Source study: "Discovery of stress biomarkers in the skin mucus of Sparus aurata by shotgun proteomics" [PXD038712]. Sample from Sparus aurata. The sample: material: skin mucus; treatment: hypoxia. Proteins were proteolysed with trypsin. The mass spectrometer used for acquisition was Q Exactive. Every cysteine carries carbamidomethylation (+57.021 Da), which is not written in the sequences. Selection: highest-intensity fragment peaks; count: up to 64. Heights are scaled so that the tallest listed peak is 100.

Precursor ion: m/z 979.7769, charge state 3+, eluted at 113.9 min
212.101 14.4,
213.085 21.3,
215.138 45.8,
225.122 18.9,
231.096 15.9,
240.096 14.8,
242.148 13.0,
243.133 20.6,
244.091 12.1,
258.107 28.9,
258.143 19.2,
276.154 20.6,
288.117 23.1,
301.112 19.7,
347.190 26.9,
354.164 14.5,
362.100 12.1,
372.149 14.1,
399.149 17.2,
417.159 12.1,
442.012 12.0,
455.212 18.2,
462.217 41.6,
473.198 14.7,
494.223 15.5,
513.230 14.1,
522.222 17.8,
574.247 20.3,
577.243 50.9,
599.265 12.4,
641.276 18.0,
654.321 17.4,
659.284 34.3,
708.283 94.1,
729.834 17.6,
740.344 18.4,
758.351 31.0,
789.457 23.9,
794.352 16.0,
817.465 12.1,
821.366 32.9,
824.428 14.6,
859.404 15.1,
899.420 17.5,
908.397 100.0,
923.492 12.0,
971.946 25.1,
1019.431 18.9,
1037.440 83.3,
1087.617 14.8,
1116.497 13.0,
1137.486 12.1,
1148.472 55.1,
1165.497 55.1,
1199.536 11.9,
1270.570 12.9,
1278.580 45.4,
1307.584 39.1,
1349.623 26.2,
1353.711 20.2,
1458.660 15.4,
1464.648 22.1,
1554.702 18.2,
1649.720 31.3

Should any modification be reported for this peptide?
Modifications to report: none.

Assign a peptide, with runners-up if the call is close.
EIETGEVTEQTAGQDALQESIMDDAEK
How sure: 99%

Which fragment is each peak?
int(ET-H2O) at 213.085 | a(2) at 215.138 | b(2)-H2O at 225.122 | int(ET) at 231.096 | int(EQ-H2O) at 240.096 | int(LQ) at 242.148 | b(2) at 243.133 | int(QD) at 244.091 | int(EQ) at 258.107 | y(2)-H2O at 258.143 | y(2) at 276.154 | int(ETG) at 288.117 | int(GQD) at 301.112 | y(3) at 347.190 | b(3)-H2O at 354.164 | int(MDD) at 362.100 | int(AGQD) at 372.149 | int(ETGE) at 417.159 | b(4)-H2O at 455.212 | y(4) at 462.217 | y(10)-H2O^2 at 574.247 | y(5) at 577.243 | b(6)-H2O at 641.276 | b(6) at 659.284 | y(6) at 708.283 | b(7)-H2O at 740.344 | b(7) at 758.351 | y(7) at 821.366 | b(8) at 859.404 | y(8) at 908.397 | y(9)-H2O at 1019.431 | y(9) at 1037.440 | b(10) at 1116.497 | y(10)-NH3 at 1148.472 | y(10) at 1165.497 | b(11)-H2O at 1199.536 | b(12)-H2O at 1270.570 | y(11) at 1278.580 | y(12) at 1349.623 | y(13) at 1464.648 | y(15) at 1649.720